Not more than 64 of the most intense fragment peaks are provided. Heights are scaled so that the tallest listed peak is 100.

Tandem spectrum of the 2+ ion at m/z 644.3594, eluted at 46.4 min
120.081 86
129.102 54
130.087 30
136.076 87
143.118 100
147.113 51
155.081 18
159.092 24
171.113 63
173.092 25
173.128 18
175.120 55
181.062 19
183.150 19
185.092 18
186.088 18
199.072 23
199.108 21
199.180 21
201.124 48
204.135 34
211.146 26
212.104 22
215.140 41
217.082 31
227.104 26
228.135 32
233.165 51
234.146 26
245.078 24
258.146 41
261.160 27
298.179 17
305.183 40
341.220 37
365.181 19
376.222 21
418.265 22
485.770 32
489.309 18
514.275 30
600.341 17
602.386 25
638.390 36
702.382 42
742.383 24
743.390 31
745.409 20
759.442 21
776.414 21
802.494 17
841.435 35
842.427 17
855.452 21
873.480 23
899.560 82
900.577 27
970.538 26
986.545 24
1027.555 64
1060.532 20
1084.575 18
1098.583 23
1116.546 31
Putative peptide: LFGPNNVQLTGK
Confidence: very strong, 99%
Other possibilities: none close
Modified residues: none
Molecular formula: C58H94N16O17
Theoretical neutral mass: 1286.6983 Da
Intensity explained: 32%
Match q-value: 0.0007
Identified fragments:
y_1: 147.11
y_2: 204.14
y_3: 305.18
y_4: 418.27
y_7: 759.44
y_8: 873.48
y_9: 970.54
y_9++: 485.77
y_10: 1027.56
y_10++: 514.28
b_2: 261.16
b_7: 742.38
b_10: 1084.58
y_1-H2O: 129.10
y_1-NH3: 130.09
a_2: 233.17
int(VQL): 341.22
immonium F: 120.08

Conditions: Enzyme: trypsin. Data were collected on Orbitrap Fusion Lumos.